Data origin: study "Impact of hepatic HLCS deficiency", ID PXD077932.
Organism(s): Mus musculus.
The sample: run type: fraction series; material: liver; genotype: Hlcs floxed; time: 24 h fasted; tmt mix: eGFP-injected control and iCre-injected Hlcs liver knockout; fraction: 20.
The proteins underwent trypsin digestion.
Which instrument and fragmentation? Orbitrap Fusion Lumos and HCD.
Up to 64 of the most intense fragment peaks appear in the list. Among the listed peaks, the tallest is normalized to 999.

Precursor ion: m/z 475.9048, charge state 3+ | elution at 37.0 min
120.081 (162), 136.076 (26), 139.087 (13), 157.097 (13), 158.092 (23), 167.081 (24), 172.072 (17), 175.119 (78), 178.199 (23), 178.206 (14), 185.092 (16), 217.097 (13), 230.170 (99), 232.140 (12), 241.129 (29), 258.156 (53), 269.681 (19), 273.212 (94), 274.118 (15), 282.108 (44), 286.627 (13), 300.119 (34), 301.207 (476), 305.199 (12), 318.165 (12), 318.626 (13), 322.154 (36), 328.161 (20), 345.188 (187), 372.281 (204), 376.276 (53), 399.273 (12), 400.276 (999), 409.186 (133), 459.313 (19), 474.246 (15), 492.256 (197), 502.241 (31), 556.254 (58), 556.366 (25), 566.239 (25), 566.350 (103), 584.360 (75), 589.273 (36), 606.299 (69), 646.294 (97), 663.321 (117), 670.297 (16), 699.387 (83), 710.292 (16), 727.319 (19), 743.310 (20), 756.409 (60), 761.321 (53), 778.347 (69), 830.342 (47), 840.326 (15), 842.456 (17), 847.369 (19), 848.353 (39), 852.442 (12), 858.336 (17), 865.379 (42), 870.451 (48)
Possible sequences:
1. (+229.16)-AVPSDGNFSM(+15.99)R | confident, 99%
Chemical formula: C57[13C]4H97N16[15N]O20S
Mass error: +0.3 ppm
Cleavages seen: 9 of 10
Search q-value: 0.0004
Source protein: Aromatic-L-amino-acid decarboxylase (Ddc, O88533)
Residues: 208-218
What each peak is: Imm-F (120.081) | internal PS-CO (157.097) | y1-NH3 (158.092) | internal PS-H2O (167.081) | internal GN (172.072) | y1 (175.119) | internal PS (185.092) | tag ion (230.170) | y2-CH4SO (258.156) | a1 (273.212) | internal PSD-H2O (282.108) | internal PSD (300.119) | b1 (301.207) | y2 (322.154) | y3-CH4SO (345.188) | a2 (372.281) | b2 (400.276) | y3 (409.186) | y4-CH4SO (492.256) | y4 (556.254) | a4 (556.366) | b4-H2O (566.350) | b4 (584.360) | y5-CH4SO (606.299) | y6-CH4SO (663.321) | y5 (670.297) | b5 (699.387) | y6-NH3 (710.292) | y6 (727.319) | b6 (756.409) | y7-CH4SO (778.347) | a7 (842.456) | b7-H2O (852.442) | y8-CH4SO (865.379) | b7 (870.451)